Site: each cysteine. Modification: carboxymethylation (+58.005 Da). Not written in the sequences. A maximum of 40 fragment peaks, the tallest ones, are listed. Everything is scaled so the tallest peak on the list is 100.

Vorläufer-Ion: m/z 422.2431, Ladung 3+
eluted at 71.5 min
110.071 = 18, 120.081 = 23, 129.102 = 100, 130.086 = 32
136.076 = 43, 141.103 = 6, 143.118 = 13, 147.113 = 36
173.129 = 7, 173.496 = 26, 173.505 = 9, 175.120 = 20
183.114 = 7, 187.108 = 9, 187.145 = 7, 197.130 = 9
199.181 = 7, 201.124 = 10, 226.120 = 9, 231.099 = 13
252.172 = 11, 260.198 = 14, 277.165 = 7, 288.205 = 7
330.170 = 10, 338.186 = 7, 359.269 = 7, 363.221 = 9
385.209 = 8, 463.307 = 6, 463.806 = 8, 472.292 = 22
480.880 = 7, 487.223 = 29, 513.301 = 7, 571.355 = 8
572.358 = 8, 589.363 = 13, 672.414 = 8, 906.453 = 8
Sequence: [Formyl]-KIDKYTEVLK, 80%
Observed mass: 1263.707 Da
Peak annotations: a1+ (129.102), immonium Y (136.076), y1+ (147.113), y1-NH3+ (130.086), y2+ (260.198), y5+ (589.363), int TE (231.099), b2-H2O+ (252.172), b5-NH3++ (330.170), y5-H2O+ (571.355), b3+ (385.209), b7+ (906.453), y3+ (359.269), b4+ (513.301)

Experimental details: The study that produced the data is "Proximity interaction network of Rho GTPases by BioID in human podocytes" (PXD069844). Sample species: Homo sapiens. Doxycycline-induced BirA-Rho GTPase, 50 uM biotin 16 h, RIPA lysis, streptavidin pulldown, gel stacking band, trypsin digestion, nanoLC 3 h gradient, Orbitrap Fusion HCD, Mascot search. Peptides were generated by digestion with trypsin. Analysis was carried out on Orbitrap Fusion.